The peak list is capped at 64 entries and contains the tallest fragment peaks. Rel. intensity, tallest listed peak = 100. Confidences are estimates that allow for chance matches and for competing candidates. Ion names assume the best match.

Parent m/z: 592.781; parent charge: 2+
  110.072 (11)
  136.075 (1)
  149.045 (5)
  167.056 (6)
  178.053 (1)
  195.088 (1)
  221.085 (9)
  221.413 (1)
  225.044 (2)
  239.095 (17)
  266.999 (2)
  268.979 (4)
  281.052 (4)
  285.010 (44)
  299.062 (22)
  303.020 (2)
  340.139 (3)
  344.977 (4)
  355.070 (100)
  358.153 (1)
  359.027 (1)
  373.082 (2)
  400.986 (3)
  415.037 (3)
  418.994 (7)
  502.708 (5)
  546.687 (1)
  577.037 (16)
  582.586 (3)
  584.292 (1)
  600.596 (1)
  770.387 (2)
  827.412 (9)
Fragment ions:
y5 584.292
y7 +SV 770.387
y8 +G 827.412
b3 +GYH 358.153
b3-H2O 340.139
imm. H 110.072
imm. Y 136.075
Putative peptide: GYHGSVSHNAR, 90%
Modified residues: none; Formula: C49H73N19O16; Intensity explained: 10%; Bonds covered: 3 of 10; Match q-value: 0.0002

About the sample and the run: Peptides were produced with trypsin as the protease. Analysis was carried out on Orbitrap Fusion. Note that fragments of known charge are reported as if singly charged.